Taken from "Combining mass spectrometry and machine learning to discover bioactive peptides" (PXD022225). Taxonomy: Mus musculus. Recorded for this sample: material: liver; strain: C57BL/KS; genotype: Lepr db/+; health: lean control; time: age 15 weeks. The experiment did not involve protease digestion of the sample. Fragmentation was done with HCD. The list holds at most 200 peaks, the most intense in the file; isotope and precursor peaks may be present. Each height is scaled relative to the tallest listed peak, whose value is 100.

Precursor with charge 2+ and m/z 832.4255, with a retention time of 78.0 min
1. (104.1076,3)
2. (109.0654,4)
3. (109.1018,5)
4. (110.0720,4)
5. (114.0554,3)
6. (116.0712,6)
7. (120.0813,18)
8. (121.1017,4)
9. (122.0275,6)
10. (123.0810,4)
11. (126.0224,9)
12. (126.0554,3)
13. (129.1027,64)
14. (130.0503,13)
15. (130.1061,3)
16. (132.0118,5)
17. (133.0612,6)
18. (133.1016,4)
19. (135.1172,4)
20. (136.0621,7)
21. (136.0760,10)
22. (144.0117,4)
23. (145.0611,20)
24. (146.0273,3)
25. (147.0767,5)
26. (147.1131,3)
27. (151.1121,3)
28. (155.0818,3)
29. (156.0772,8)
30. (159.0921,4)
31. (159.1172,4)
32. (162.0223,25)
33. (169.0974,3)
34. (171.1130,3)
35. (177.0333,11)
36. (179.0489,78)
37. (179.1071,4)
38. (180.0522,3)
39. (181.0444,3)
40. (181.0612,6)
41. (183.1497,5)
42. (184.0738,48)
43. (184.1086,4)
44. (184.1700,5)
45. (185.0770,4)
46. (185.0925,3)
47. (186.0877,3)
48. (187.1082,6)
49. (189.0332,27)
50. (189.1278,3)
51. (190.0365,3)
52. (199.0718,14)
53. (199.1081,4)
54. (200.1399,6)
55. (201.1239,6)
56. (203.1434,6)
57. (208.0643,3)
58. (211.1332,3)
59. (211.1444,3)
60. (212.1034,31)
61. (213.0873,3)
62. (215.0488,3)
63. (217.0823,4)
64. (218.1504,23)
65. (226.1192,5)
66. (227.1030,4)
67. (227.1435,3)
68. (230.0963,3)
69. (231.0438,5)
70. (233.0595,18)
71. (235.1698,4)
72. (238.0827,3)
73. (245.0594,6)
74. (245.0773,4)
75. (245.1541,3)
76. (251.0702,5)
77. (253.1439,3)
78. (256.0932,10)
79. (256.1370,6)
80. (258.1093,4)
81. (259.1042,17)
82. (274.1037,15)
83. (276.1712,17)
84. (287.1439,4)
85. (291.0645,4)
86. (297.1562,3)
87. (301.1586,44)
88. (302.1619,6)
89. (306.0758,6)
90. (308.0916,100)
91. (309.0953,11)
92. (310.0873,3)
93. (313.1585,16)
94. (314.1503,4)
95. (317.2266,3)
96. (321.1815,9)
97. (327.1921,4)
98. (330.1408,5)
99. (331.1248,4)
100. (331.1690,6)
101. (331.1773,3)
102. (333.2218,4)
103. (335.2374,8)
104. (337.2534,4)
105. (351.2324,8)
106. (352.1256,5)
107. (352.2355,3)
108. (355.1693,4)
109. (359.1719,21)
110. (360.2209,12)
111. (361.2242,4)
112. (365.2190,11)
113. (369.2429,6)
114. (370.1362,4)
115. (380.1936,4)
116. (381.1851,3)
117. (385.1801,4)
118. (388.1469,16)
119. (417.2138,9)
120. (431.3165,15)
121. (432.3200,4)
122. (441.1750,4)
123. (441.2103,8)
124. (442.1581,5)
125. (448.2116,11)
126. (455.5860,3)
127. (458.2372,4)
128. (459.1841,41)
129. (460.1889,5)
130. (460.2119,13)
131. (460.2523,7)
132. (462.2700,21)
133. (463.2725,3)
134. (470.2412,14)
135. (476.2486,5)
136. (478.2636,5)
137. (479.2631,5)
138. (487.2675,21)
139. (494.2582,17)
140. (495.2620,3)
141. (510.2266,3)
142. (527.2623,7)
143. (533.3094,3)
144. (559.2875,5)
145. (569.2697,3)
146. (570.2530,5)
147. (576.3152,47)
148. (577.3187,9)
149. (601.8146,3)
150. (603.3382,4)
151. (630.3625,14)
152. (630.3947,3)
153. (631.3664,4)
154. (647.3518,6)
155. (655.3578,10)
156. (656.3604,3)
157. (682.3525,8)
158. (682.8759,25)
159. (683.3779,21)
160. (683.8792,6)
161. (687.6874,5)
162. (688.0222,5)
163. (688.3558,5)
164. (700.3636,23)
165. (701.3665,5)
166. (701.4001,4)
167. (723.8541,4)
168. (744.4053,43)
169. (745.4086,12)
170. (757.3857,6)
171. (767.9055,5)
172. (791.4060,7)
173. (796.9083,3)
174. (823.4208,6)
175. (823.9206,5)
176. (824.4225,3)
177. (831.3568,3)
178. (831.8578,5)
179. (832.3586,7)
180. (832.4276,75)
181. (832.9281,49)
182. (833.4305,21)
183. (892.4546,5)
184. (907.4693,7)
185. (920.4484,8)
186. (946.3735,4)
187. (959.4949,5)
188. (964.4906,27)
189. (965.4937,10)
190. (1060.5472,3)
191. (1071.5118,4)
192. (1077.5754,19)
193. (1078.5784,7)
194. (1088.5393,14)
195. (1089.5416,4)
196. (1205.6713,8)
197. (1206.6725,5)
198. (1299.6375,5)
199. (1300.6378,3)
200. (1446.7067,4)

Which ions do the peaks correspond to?
y2 218.1504
y3 365.2190
y4 479.2631
y5 576.3152
y6 647.3518
y7 744.4053
y8 907.4693
y9 964.4906
y10 1077.5754
y11 1205.6713
y11^2+ 603.3382
y15^2+ 767.9055
b1 130.0503
b2 217.0823
b3 274.1037
b4 388.1469
b5 459.1841
b7 700.3636
b8 757.3857
b9 920.4484
b11 1088.5393
b13 1299.6375
b14 1446.7067
b14^2+ 723.8541
y2-H2O 200.1399
y2-NH3 201.1239
y5-NH3 559.2875
y10-NH3 1060.5472
b2-H2O 199.0718
b3-H2O 256.0932
b4-H2O 370.1362
b5-H2O 441.1750
b5-NH3 442.1581
b6-H2O 569.2697
b6-NH3 570.2530
b7-H2O 682.3525
b11-NH3 1071.5118
a9 892.4546
p-H2O^2+ 823.4208
p^2+ 832.4276
internal SGN 259.1042
internal SGNA 330.1408
internal PNF 359.1719
internal PAPN 380.1936
internal KIGY 462.2700
internal PNFK 487.2675
internal PAPNF 527.2623
internal PAPNFK 655.3578
imm(F) 120.0813
imm(Y) 136.0760
b5 iso1 460.1889
internal KIGY iso1 463.2725
y5 iso1 577.3187
internal PAPNFK iso1 656.3604
b7 iso1 701.3665
y7 iso1 745.4086
p-H2O^2+ iso1 823.9206
p-H2O^2+ iso2 824.4225
p^2+ iso1 832.9281
p^2+ iso2 833.4305
y9 iso1 965.4937
y10 iso1 1078.5784
b11 iso1 1089.5416
y11 iso1 1206.6725
b13 iso1 1300.6378

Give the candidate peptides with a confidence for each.
[Acetyl]-SSGNAKIGYPAPNFKA
Assignment confidence: 99%

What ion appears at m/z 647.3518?
The peak at m/z 647.3518 is the ion y6, which here means the last 6 residues (APNFKA), charge 1+.

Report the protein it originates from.
Peroxiredoxin-1 (Prdx1, P35700), residues 2 to 17.

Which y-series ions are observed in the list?
y2, y3, y4, y5, y6, y7, y8, y9, y10, y11 and y15.

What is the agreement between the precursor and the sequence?
theoretical_mz=832.4256; error=-0.1 ppm.